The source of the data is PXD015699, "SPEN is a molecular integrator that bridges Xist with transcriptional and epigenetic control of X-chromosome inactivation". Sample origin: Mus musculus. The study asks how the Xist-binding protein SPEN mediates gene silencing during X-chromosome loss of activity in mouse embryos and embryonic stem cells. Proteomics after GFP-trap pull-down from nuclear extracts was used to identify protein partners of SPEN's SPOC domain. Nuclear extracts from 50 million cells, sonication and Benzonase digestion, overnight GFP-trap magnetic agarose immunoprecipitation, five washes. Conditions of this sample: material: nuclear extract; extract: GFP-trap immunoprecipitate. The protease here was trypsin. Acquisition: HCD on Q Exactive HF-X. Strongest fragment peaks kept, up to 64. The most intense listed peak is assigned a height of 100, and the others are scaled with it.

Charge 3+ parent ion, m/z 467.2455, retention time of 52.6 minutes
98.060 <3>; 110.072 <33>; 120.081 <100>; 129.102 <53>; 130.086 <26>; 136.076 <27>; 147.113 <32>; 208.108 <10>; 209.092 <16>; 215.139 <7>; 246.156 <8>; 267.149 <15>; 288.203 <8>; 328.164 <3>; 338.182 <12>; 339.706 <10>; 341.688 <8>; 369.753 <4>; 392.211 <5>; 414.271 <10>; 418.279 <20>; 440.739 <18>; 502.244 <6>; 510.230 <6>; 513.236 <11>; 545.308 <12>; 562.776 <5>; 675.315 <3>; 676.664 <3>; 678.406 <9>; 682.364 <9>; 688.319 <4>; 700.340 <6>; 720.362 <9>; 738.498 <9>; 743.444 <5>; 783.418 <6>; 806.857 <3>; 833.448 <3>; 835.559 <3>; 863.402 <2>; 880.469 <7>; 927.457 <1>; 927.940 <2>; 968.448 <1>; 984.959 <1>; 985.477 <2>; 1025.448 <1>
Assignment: QPFFPTHMGPIK
ID confidence: confident
Alternatives: nothing close
Chemical formula: C67H98N16O15S | Matched intensity: 66% | Bonds covered: 6 of 11 | Taxon: Mus musculus | Observed mass: 1398.715 Da
Labelled peaks:
147.113,y(1)
414.271,y(4)
545.308,y(5)
682.364,y(6)
341.688,y(6)++
783.418,y(7)
392.211,y(7)++
880.469,y(8)
440.739,y(8)++
129.102,y(1)-H2O
130.086,y(1)-NH3
208.108,b(2)-H2O
209.092,b(2)-NH3
502.244,b(4)-H2O
700.340,b(6)-H2O
968.448,b(8)-H2O
513.236,b(9)-H2O++
110.072,H immonium
120.081,F immonium